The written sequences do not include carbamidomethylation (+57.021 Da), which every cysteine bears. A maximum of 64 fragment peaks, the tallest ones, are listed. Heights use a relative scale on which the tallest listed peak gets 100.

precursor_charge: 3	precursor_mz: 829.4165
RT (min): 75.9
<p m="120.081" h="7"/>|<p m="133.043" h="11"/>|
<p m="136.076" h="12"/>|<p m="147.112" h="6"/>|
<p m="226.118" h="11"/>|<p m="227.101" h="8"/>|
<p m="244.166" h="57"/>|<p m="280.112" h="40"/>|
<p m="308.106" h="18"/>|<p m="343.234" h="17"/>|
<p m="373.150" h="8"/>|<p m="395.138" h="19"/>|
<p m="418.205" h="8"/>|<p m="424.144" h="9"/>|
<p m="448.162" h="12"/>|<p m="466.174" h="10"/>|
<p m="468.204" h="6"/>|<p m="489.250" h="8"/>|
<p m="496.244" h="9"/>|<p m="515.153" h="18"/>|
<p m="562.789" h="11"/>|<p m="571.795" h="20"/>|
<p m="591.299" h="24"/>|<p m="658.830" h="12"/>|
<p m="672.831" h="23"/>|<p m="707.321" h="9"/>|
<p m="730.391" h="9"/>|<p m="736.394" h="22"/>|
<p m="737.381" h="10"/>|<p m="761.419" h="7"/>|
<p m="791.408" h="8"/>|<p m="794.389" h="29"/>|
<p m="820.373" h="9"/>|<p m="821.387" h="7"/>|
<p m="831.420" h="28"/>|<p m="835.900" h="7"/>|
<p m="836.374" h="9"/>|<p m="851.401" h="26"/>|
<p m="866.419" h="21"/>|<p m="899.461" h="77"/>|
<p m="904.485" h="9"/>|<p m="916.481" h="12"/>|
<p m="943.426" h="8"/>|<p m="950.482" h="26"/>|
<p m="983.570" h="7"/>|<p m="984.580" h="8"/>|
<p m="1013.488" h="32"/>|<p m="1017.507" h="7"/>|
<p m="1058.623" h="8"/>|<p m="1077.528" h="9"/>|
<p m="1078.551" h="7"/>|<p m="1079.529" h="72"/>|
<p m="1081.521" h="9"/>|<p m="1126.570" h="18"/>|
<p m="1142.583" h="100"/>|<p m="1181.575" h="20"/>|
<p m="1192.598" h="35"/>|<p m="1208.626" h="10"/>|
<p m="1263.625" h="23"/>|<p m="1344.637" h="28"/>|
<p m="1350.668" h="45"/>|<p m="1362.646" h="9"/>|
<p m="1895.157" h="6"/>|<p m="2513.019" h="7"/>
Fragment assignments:
m/z 136.076: imm Y
m/z 489.250: y4
m/z 562.789: b9(2+)
m/z 571.795: y10(2+)
m/z 591.299: b10(2+)
m/z 672.831: b11(2+)
m/z 730.391: y6
m/z 736.394: b6
m/z 794.389: y14(2+)
m/z 899.461: b7
m/z 916.481: y8
m/z 1142.583: y10
m/z 1181.575: b10
m/z 1344.637: b11
m/z 1362.646: y12
Candidate peptides:
1. HKLDELYPQGYPESVIQHLGY [90%]
Calculated monoisotopic mass: 2485.2278 Da; Precursor error: -0.0 ppm; Bonds covered: 8 of 20; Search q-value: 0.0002; Protein's organism: Homo sapiens; Specificity: one end was not made by the enzyme; Residues the ladder does not order: H1-L6, P8-Q9, P12-E13, S14-V15, I16-Q17, H18-Y21

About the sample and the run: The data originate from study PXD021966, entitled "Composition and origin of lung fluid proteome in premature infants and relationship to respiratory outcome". Sample origin: Homo sapiens. The protease used was trypsin. The peptide ions were fragmented by HCD; the mass spectrometer was Q Exactive.